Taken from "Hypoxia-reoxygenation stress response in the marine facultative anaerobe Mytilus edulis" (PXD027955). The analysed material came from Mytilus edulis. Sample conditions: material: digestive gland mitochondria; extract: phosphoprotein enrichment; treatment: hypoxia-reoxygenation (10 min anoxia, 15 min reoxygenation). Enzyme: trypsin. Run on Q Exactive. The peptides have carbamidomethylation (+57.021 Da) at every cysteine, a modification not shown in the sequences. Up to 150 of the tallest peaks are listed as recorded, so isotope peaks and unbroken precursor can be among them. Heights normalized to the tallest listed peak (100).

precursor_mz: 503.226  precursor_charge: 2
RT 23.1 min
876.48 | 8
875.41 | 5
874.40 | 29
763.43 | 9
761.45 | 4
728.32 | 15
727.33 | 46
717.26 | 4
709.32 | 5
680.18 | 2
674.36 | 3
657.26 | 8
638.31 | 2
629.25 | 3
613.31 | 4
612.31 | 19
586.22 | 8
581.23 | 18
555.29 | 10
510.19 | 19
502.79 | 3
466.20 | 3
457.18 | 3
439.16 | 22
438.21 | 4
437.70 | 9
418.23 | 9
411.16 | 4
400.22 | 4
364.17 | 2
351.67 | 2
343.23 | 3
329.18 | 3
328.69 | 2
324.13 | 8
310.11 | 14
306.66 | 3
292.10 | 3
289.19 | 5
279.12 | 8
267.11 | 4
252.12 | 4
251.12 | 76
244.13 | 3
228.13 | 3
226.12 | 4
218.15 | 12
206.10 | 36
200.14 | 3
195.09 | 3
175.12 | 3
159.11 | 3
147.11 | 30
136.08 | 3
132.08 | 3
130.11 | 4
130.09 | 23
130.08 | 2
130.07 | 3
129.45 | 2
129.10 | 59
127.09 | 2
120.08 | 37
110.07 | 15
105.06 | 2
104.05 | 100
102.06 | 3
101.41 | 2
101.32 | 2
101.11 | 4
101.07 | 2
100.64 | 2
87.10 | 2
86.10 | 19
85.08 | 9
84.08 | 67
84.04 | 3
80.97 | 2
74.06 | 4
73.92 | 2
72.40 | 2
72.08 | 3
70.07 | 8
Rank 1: MFDGHEAAK
Certainty: 0.99
Close rivals: nothing close
Matched intensity: 73% | From protein: AUH (MEDL_12430, A0A8S3QPT5) | Taxon: Mytilus edulis | Observed mass: 1004.437 Da | Stretches of unproven order: none
Annotation: 84.04 [E-H2O immonium], 84.08 [K-NH3 immonium], 85.08 [K-NH3 immonium isotope], 101.11 [K immonium], 102.06 [E immonium], 104.05 [M immonium], 105.06 [M immonium isotope], 110.07 [H immonium], 120.08 [F immonium], 129.10 [y1-H2O], 130.09 [y1-NH3], 147.11 [y1], 195.09 [int GH], 200.14 [y2-H2O], 218.15 [y2], 251.12 [a2], 252.12 [a2 isotope], 267.11 [int HE], 279.12 [b2], 289.19 [y3], 306.66 [y6²⁺], 310.11 [int DGH], 324.13 [int GHE], 364.17 [y7²⁺], 400.22 [y4-H2O], 418.23 [y4], 437.70 [y8²⁺], 438.21 [y8²⁺ isotope], 439.16 [int DGHE], 457.18 [int FDGH], 555.29 [y5], 612.31 [y6], 613.31 [y6 isotope], 709.32 [y7-H2O], 727.33 [y7], 874.40 [y8], 875.41 [y8 isotope]